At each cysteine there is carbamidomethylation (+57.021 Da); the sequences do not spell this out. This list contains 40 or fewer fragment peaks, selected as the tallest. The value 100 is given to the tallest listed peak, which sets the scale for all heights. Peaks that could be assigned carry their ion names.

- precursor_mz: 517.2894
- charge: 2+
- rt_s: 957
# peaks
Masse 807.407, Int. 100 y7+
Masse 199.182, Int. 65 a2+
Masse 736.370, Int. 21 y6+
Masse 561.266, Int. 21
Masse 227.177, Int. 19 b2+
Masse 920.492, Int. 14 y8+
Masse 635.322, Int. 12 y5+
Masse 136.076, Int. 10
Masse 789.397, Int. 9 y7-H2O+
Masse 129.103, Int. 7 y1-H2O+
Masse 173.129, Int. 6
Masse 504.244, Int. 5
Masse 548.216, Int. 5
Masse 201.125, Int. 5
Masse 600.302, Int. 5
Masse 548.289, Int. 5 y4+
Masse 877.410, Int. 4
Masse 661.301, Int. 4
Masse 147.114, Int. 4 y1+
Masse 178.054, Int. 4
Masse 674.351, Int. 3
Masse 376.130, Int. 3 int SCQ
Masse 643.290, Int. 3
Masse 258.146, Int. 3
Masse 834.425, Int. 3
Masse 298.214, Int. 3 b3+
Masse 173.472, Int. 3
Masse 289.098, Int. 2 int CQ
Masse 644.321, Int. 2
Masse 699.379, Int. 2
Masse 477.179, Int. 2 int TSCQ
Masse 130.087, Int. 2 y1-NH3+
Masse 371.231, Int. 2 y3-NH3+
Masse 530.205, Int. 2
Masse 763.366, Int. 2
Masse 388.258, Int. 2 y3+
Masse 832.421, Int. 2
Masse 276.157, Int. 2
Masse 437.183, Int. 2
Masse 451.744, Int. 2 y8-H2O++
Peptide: IIATSCQIK - 99%
Formula: C44H80N12O14S
Theoretical neutral mass: 1032.5638 Da
Share of listed intensity explained: 74%
Probably mixed in: GKEGEVYNIGGGNEK [z=3] - y2+ 276.157, y5+ 504.244, y6+ 561.266, b6+ 600.302, y7+ 674.351, b7+ 763.366, b8+ 877.410

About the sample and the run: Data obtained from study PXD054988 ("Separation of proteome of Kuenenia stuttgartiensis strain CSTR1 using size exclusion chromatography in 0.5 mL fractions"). The analysed material came from Candidatus Kuenenia stuttgartensis. The sample: run type: fraction series; strain: CSTR1; material: cell extract; extract: size exclusion fraction F17 (0.5 mL); fraction: F17. Protease used: trypsin. Acquisition: HCD on Orbitrap Fusion.